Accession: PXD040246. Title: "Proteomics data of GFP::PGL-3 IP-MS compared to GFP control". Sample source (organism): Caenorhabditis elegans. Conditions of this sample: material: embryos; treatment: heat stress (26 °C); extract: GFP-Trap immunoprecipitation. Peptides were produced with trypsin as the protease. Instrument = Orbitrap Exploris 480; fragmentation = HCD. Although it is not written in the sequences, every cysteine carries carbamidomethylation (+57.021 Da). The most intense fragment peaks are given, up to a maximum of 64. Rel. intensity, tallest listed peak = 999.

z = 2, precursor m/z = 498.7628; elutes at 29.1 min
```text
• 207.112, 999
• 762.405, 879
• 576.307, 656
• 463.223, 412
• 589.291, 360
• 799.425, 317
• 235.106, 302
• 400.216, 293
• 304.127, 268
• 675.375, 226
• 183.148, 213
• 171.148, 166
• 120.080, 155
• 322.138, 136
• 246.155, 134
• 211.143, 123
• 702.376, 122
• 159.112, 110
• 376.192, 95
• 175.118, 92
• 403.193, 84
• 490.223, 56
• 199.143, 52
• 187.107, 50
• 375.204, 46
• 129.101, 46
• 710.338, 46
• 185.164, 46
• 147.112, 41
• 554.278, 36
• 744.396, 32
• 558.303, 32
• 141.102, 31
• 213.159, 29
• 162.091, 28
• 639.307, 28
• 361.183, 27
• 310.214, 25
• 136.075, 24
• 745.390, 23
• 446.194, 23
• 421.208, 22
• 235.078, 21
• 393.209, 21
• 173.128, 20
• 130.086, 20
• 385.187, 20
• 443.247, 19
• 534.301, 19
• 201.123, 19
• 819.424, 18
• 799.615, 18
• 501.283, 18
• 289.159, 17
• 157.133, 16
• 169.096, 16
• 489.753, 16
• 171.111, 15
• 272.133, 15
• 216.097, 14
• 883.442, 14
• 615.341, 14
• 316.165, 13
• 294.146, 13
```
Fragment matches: 207.112 [a2], 762.405 [y7], 576.307 [y5], 463.223 [y4], 235.106 [b2], 304.127 [b3-H2O], 675.375 [y6], 120.080 [F immonium], 322.138 [b3], 159.112 [int SV-CO], 376.192 [y3], 175.118 [y1], 403.193 [b4-H2O], 187.107 [int SV], 185.164 [int VL-CO], 744.396 [y7-H2O], 213.159 [int VL], 446.194 [y4-NH3], 421.208 [b4], 393.209 [a4], 173.128 [int LS-CO], 201.123 [int LS], 289.159 [y2], 169.096 [int SV-H2O], 489.753 [p-H2O++], 272.133 [y2-NH3], 294.146 [a3]
Assignment: SFSVLSSNR (confidence 90%)
Mods: none | Molecular formula: C42H69N13O15 | Calculated mass: 995.5036 Da | Bond coverage: 7 of 8 | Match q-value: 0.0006 | Protein: MUTator (mut-16, O62011) | Location: 963-971 | Protein's organism: Caenorhabditis elegans | Precursor neutral mass: 995.511 Da | Order not fixed by the main ion series: S1-F2